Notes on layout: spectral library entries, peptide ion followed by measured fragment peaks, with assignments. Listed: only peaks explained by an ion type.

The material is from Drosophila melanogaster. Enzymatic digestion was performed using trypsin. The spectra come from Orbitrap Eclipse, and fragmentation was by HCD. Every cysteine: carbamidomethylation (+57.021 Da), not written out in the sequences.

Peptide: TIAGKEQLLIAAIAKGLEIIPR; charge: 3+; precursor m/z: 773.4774
186.12:11 "int(GK)"
187.14:77 "a2"
200.14:14 "int(AK)"
215.14:33 "b2"
257.16:10 "int(AGK)"
272.17:17 "y2"
286.18:9 "b3"
463.29:13 "y8^2+"
477.78:13 "b9^2+"
498.34:11 "y4"
534.33:15 "b10^2+"
569.85:18 "b11^2+"
605.36:10 "b12^2+"
626.39:8 "y12^2+"
627.38:15 "y5"
678.42:10 "y19^3+"
702.10:29 "y20^3+"
702.43:47 "y20^3+ 13C"
740.47:14 "y6"
797.49:100 "y7"
841.48:16 "b8"
860.05:10 "y16^2+"
860.55:12 "y16^2+ 13C"
924.56:29 "y17^2+"
925.58:59 "y8"
954.56:23 "b9"
996.62:62 "y9"
1017.13:15 "y19^2+"
1017.63:24 "y19^2+ 13C"
1052.65:33 "y20^2+"
1053.15:53 "y20^2+ 13C"
1109.70:26 "y10"
1180.74:22 "y11"
1209.72:17 "b12"
1251.78:31 "y12"
1364.86:14 "y13"
P(correct): 0.99